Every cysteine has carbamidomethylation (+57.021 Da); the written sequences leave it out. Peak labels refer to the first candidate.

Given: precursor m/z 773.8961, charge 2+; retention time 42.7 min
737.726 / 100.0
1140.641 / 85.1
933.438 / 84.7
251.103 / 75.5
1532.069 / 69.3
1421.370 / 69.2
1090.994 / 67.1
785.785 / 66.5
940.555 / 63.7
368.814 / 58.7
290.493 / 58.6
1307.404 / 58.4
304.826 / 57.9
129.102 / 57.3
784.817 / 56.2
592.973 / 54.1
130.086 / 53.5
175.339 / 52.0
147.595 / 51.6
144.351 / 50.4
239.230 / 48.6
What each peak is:
940.56 → y9
1140.64 → y11
933.44 → b8
129.10 → y1-18
130.09 → y1-17
251.10 → a2
First choice: DYQAEVARPALEGK
Reliability: toss-up, 60%
Other possibilities: none in contention

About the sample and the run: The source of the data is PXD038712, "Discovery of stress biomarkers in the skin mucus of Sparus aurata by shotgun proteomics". The analysed material came from Sparus aurata. The sample: material: skin mucus; treatment: hypoxia. The proteins underwent trypsin digestion. Acquired on Q Exactive.